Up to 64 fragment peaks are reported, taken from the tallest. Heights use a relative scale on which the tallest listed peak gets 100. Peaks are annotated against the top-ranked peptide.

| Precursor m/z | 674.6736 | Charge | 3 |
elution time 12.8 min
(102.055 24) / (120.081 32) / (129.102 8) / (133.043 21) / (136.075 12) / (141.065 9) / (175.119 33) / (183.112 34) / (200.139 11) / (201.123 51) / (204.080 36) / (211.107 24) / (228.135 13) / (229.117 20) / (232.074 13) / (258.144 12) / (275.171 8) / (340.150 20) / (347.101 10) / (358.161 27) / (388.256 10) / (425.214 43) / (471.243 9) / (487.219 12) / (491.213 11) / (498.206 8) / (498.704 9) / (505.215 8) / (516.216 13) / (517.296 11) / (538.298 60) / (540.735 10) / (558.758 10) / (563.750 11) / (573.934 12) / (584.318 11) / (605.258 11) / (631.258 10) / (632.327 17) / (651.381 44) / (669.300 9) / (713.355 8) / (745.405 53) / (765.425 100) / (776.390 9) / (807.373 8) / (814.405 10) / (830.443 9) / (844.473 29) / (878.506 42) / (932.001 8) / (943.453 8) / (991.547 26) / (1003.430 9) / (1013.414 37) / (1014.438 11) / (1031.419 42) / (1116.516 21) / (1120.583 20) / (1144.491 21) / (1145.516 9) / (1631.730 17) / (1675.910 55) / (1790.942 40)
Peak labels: 102.055 (Imm-E) | 133.043 (a1) | 136.075 (Imm-Y) | 175.119 (y1) | 183.112 (int SL-H2O) | 200.139 (int LN-CO) | 201.123 (int SL) | 204.080 (a2) | 228.135 (int LN) | 232.074 (b2) | 347.101 (b3) | 425.214 (y3) | 516.216 (b9(2+)) | 538.298 (y4) | 563.750 (b10-H2O(2+)) | 631.258 (b5) | 651.381 (y5) | 765.425 (y6) | 878.506 (y7) | 1003.430 (a9) | 1013.414 (b9-H2O) | 1031.419 (b9) | 1675.910 (y14) | 1790.942 (y15)
Ranked matches:
* C[Carbamidomethyl]ADQRPESSLLNLISYR - 99%
Mods: carbamidomethylation on C1; Calculated monoisotopic mass: 2021.0000 Da; Backbone bonds with an ion: 10 of 16; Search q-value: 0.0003; Observed mass: 2020.999 Da
Apparently also in the isolation window: EVEFVLDEIQK/2 at m/z 674.85, with 229.117 (b2) | 275.171 (y2) | 358.161 (b3) | 388.256 (y3) | 517.296 (y4) | 632.327 (y5) | 745.405 (y6) | 844.473 (y7) | 991.547 (y8) | 1120.583 (y9)

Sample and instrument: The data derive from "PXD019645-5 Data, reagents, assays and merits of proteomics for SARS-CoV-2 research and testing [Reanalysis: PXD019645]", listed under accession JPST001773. The sample was digested using trypsin. Spectrometer: Orbitrap Fusion Lumos.